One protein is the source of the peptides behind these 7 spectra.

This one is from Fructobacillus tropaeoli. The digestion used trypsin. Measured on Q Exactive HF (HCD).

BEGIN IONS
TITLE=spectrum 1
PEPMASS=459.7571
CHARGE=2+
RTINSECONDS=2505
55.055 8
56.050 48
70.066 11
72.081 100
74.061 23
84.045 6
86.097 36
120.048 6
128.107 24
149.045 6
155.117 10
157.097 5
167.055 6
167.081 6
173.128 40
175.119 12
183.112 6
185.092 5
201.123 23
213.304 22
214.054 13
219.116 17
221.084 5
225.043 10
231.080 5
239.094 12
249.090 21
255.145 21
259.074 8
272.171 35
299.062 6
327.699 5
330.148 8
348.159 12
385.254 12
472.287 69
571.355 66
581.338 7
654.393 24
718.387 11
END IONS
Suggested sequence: VTM[+15.9949]VSIPR
Probability correct: 99%
Close rivals: n/a
Identified fragments: {"y1": 175.12, "y2": 272.17, "y3": 385.25, "y4": 472.29, "y5": 571.36, "y6": 718.39, "b2": 201.12, "b3": 348.16, "y2-NH3": 255.15, "y6-CH4SO": 654.39, "b2-H2O": 183.11, "b3-H2O": 330.15, "a2": 173.13, "internal TM[+15.9949]-H2O": 231.08, "internal TM[+15.9949]": 249.09, "imm P": 70.07, "imm V": 72.08, "imm T": 74.06, "imm L/I": 86.10}

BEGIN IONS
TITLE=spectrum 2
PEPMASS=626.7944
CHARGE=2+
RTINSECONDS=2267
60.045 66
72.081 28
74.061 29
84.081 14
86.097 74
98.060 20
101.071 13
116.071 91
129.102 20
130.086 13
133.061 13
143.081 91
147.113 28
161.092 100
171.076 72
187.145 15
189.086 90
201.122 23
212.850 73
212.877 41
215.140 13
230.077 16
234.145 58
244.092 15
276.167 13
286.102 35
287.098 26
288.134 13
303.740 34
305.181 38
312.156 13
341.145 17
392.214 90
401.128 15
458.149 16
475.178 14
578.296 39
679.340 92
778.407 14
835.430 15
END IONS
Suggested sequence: STDNGVTWSASK
Probability correct: 99%
Close rivals: n/a
Identified fragments: {"y1": 147.11, "y2": 234.15, "y3": 305.18, "y4": 392.21, "y5": 578.30, "y6": 679.34, "y7": 778.41, "y8": 835.43, "b2": 189.09, "b5": 475.18, "y1-H2O": 129.10, "y1-NH3": 130.09, "b2-H2O": 171.08, "b3-H2O": 286.10, "b4-NH3": 401.13, "b5-NH3": 458.15, "a1": 60.05, "a2": 161.09, "internal VT": 201.12, "internal DN": 230.08, "internal DNG": 287.10, "internal TW": 288.13, "imm V": 72.08, "imm T": 74.06, "imm K-NH3": 84.08}

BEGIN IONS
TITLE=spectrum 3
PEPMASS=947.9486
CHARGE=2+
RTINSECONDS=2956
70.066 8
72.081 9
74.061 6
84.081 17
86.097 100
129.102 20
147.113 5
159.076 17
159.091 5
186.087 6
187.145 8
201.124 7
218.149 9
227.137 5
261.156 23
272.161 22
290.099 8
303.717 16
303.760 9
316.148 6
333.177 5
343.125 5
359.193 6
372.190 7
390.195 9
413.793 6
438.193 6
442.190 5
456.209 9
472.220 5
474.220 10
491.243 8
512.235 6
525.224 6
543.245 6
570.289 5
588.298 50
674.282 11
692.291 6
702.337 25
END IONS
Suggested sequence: TGLSDSMMVATVNPTENK
Probability correct: 99%
Close rivals: n/a
Identified fragments: {"y1": 147.11, "y2": 261.16, "y3": 390.20, "y4": 491.24, "y5": 588.30, "y6": 702.34, "b2": 159.08, "b3": 272.16, "b4": 359.19, "b5": 474.22, "b7": 692.29, "y1-H2O": 129.10, "y3-H2O": 372.19, "y5-H2O": 570.29, "b5-H2O": 456.21, "b6-H2O": 543.25, "b7-H2O": 674.28, "a1": 74.06, "internal LS": 201.12, "internal SDS": 290.10, "internal LSD": 316.15, "internal NPTE": 442.19, "imm P": 70.07, "imm V": 72.08, "imm K-NH3": 84.08, "imm L/I": 86.10}

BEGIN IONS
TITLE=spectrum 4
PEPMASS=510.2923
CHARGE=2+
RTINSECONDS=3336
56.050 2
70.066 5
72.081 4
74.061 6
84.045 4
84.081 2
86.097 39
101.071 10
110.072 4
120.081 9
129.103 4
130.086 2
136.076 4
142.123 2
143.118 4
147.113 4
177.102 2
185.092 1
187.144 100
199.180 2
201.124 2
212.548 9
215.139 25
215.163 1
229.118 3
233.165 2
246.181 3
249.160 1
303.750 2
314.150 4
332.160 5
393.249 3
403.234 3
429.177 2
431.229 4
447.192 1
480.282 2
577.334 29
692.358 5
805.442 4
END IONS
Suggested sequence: TLIDPSFVK
Probability correct: 99%
Close rivals: n/a
Identified fragments: {"y1": 147.11, "y2": 246.18, "y3": 393.25, "y4": 480.28, "y5": 577.33, "y6": 692.36, "y7": 805.44, "b2": 215.14, "y1-H2O": 129.10, "y1-NH3": 130.09, "a1": 74.06, "a2": 187.14, "internal PS": 185.09, "internal ID-CO": 201.12, "internal ID": 229.12, "internal PSF-H2O": 314.15, "internal PSF": 332.16, "internal PSFV": 431.23, "imm P": 70.07, "imm V": 72.08, "imm K-NH3": 84.08, "imm L/I": 86.10, "imm F": 120.08}

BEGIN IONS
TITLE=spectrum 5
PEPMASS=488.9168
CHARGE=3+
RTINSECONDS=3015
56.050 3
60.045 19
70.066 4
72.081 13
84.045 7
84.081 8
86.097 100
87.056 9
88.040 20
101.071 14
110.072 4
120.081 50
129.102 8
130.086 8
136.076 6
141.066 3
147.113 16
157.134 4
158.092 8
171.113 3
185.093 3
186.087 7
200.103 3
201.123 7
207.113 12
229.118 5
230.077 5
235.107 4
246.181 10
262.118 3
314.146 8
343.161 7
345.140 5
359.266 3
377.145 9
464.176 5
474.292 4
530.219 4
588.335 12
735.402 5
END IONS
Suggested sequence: NAQTDLSFNDIVK
Probability correct: 99%
Close rivals: n/a
Identified fragments: {"y1": 147.11, "y2": 246.18, "y3": 359.27, "y4": 474.29, "y5": 588.34, "y6": 735.40, "b2": 186.09, "b3": 314.15, "b5": 530.22, "y1-H2O": 129.10, "y1-NH3": 130.09, "a1": 87.06, "a2": 158.09, "internal AQ": 200.10, "internal LS": 201.12, "internal SF-CO": 207.11, "internal DL": 229.12, "internal ND": 230.08, "internal SF": 235.11, "internal FN": 262.12, "internal NDI": 343.16, "internal QTD": 345.14, "internal FND": 377.15, "internal SFND": 464.18, "imm S": 60.05, "imm V": 72.08, "imm Q-NH3": 84.05, "imm K-NH3": 84.08, "imm L/I": 86.10, "imm D": 88.04, "imm Q": 101.07, "imm F": 120.08}

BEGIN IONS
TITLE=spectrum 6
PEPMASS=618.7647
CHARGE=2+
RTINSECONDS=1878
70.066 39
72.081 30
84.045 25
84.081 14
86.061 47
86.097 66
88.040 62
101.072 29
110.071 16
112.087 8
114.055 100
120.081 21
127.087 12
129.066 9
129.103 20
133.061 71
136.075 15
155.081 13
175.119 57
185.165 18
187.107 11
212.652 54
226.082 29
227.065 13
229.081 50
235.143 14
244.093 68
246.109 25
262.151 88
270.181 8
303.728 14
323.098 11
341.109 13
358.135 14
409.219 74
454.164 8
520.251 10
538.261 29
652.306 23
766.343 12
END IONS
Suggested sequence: [+42.0106]-ADQNNNEFSR
Probability correct: 99%
Close rivals: n/a
Identified fragments: {"y1": 175.12, "y2": 262.15, "y3": 409.22, "y4": 538.26, "y5": 652.31, "y6": 766.34, "b1": 114.06, "b2": 229.08, "y4-H2O": 520.25, "a1": 86.06, "internal DQ": 244.09, "internal DQN": 358.14, "imm E-H2O": 84.05, "imm D": 88.04, "imm Q": 101.07, "imm R-NH3": 112.09, "imm F": 120.08}

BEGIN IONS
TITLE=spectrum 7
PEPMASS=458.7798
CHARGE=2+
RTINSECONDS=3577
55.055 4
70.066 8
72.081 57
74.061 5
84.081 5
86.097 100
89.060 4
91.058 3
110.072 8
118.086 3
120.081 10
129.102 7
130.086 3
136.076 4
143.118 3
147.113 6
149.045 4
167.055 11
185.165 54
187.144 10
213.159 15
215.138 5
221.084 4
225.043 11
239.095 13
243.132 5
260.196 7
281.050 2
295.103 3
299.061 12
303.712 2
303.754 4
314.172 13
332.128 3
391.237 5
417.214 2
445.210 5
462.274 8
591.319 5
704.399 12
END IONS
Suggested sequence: LVLEAMLK
Probability correct: 99%
Close rivals: n/a
Identified fragments: {"y1": 147.11, "y2": 260.20, "y3": 391.24, "y4": 462.27, "y5": 591.32, "y6": 704.40, "b2": 213.16, "y1-H2O": 129.10, "y1-NH3": 130.09, "a2": 185.17, "internal LE-CO": 215.14, "internal LE": 243.13, "internal LEA": 314.17, "internal EAM": 332.13, "internal LEAM": 445.21, "imm V": 72.08, "imm K-NH3": 84.08, "imm L/I": 86.10}

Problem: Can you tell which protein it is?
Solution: LytR-Cps2A-Psr (LCP) family (Peptidoglyca n teichoic acid transferase) (Cps2a) (FTRO_0041500, A0A3F3H9F5).

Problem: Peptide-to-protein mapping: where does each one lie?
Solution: ADQNNNEFSR (2-11), TGLSDSMMVATVNPTENK (100-117), VTMVSIPR (118-125), STDNGVTWSASK (222-233), LVLEAMLK (264-271), TLIDPSFVK (278-286), NAQTDLSFNDIVK (291-303).

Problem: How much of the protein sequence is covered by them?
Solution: They cover 20% of the protein, 78 of its 387 residues.